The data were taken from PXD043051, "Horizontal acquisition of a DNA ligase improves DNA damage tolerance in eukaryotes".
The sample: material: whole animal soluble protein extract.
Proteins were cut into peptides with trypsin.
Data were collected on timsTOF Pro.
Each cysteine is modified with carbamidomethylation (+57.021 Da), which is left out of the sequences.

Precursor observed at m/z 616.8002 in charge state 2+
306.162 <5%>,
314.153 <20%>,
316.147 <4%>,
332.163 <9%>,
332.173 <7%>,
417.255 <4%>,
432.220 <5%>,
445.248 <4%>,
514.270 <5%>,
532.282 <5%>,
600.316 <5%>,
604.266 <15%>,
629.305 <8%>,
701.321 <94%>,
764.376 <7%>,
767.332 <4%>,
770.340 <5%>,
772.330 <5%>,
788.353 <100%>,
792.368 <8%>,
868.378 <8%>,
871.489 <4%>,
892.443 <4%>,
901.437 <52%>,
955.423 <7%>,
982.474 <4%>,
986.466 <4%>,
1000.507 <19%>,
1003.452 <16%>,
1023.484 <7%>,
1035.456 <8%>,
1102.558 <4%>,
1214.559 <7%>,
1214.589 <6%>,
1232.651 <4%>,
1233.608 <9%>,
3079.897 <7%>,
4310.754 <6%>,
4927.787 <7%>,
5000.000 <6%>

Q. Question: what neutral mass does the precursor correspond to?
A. 1231.586 Da; that is (m/z − 1.00728) times 2.

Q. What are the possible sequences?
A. MTVLSPGDEQR 99%

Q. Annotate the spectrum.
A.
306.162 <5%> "?",
314.153 <20%> "b3-H2O",
316.147 <4%> "?",
332.163 <9%> "b3",
332.173 <7%> "?",
417.255 <4%> "a4",
432.220 <5%> "y3",
445.248 <4%> "b4",
514.270 <5%> "b5-H2O",
532.282 <5%> "b5",
600.316 <5%> "?",
604.266 <15%> "y5",
629.305 <8%> "?",
701.321 <94%> "y6",
764.376 <7%> "?",
767.332 <4%> "?",
770.340 <5%> "y7-H2O",
772.330 <5%> "?",
788.353 <100%> "y7",
792.368 <8%> "?",
868.378 <8%> "?",
871.489 <4%> "?",
892.443 <4%> "?",
901.437 <52%> "y8",
955.423 <7%> "?",
982.474 <4%> "?",
986.466 <4%> "?",
1000.507 <19%> "y9",
1003.452 <16%> "?",
1023.484 <7%> "?",
1035.456 <8%> "?",
1102.558 <4%> "?",
1214.559 <7%> "?",
1214.589 <6%> "?",
1232.651 <4%> "?",
1233.608 <9%> "?",
3079.897 <7%> "?",
4310.754 <6%> "?",
4927.787 <7%> "?",
5000.000 <6%> "?"

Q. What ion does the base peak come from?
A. m/z 788.353 is assigned as y7, that is, the last 7 residues (SPGDEQR), charge 1+.